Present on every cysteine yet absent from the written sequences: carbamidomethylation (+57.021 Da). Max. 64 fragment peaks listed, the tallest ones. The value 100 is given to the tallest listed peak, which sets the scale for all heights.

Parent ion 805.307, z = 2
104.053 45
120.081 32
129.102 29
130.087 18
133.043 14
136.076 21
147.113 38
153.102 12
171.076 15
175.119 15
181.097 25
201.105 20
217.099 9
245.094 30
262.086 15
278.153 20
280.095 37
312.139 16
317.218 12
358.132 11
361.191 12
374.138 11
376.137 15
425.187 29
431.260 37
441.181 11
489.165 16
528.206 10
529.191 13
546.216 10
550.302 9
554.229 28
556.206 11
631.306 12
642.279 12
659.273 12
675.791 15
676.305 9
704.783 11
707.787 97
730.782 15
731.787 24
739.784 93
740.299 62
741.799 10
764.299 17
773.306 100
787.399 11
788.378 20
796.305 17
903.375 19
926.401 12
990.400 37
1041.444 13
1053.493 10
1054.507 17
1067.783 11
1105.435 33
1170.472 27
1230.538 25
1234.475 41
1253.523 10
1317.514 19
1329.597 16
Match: M(+15.99)PMEDSYWEM(+15.99)MK (probable, 85%) or MPM(+15.99)EDSYWEM(+15.99)MK (unlikely, 10%)
The peaks do not settle the modification site.
PTMs: oxidation on M1 and oxidation on M10 | Formula: C68H100N14O23S4 | Precursor neutral mass: 1608.599 Da
Fragment assignments (first sequence): M immonium at 104.053, y1-H2O at 129.102, y1-NH3 at 130.087, Y immonium at 136.076, y1 at 147.113, b2-CH4SO at 181.097, a2 at 217.099, b2 at 245.094, y2 at 278.153, b3-CH4SO at 312.139, y3-CH4SO at 361.191, b3 at 376.137, y3 at 425.187, b4-CH4SO at 441.181, y4 at 554.229, b5-CH4SO at 556.206, y11++ at 731.787, y5 at 740.299, precursor-CH4SO++ at 773.306, precursor-H2O++ at 796.305, y6 at 903.375, y7-CH4SO at 926.401, y7 at 990.400, y8 at 1105.435, y9-CH4SO at 1170.472, y9 at 1234.475

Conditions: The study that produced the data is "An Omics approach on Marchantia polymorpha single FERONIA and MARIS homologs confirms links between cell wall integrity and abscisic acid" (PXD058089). Biological source: Marchantia polymorpha. Conditions of this sample: run type: fraction series; material: thallus with rhizoids; pooled conditions: Tak-1, Tak-2, Mpfer-1, Mpmri-1; extract: strong cation exchange fractionation; fraction: SCX fraction 5. Proteins were proteolysed with trypsin. Which instrument and fragmentation? Q Exactive Plus and HCD.